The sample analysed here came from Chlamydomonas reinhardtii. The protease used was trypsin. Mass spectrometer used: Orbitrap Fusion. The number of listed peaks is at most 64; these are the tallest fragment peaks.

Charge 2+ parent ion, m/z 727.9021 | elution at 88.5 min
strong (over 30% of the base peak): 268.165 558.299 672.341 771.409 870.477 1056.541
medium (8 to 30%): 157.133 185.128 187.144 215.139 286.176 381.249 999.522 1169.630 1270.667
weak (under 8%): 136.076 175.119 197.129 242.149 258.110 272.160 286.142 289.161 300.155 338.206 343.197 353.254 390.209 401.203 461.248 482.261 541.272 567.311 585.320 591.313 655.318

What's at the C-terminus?
R, that is, arginine.

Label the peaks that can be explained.
157.133 = a2; 175.119 = y1; 185.128 = b2; 187.144 = int IT-28; 197.129 = int IT-18; 215.139 = int IT; 268.165 = b3-18; 272.160 = int TLG; 286.176 = b3; 289.161 = y3; 300.155 = int LGE; 381.249 = b4-18; 390.209 = y4; 401.203 = int TLGE; 461.248 = y5; 541.272 = y6-17; 558.299 = y6; 567.311 = b6-18; 585.320 = b6; 655.318 = y7-17; 672.341 = y7; 771.409 = y8; 870.477 = y9; 999.522 = y10; 1056.541 = y11; 1169.630 = y12; 1270.667 = y13

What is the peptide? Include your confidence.
AITLGEVVNPATGGR, probability 99%

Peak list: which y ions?
y1, y3, y4, y5, y6, y7, y8, y9, y10, y11, y12 and y13.

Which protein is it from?
Selenoprotein O (CHLRE_16g648900v5, A0A2K3CSS8), residues 178 to 192.

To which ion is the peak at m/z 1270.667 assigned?
The signal at m/z 1270.667 is annotated y13: the last 13 residues (TLGEVVNPATGGR), charge 1+.